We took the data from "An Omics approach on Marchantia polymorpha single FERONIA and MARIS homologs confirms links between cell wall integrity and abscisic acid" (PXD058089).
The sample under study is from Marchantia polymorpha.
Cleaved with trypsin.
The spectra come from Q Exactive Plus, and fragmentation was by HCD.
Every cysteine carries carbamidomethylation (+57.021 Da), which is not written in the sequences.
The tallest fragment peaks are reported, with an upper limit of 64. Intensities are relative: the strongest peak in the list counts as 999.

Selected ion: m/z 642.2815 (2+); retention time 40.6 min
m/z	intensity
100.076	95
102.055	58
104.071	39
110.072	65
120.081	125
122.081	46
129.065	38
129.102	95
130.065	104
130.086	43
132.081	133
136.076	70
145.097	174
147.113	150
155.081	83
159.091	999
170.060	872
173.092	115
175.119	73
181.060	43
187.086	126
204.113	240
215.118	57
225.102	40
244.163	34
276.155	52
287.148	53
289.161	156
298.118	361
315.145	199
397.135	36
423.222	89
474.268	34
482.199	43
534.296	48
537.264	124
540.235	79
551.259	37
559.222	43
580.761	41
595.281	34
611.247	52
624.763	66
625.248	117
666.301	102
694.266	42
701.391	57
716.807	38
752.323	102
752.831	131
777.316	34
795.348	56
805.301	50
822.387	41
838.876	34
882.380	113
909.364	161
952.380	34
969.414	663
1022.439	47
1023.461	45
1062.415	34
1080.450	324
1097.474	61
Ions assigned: 147.11 -> y1; 276.16 -> y2; 423.22 -> y3; 537.26 -> y4; 666.30 -> y5; 795.35 -> y6; 882.38 -> y7; 969.41 -> y8; 1097.47 -> y9; 315.15 -> b2; 129.10 -> y1-H2O; 130.09 -> y1-NH3; 952.38 -> y8-NH3; 1080.45 -> y9-NH3; 540.24 -> y9-H2O++; 298.12 -> b2-NH3; 287.15 -> a2; 102.06 -> E immonium; 120.08 -> F immonium; 159.09 -> W immonium
Assignment: WQSSEENFEK
Estimated confidence: 0.99
PTMs: none
Theoretical neutral mass: 1282.5466 Da
Precursor error: +1.4 ppm
Bonds covered: 9 of 9
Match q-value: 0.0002
Species: Marchantia polymorpha
Observed mass: 1282.548 Da
Residues whose order the peaks leave open: none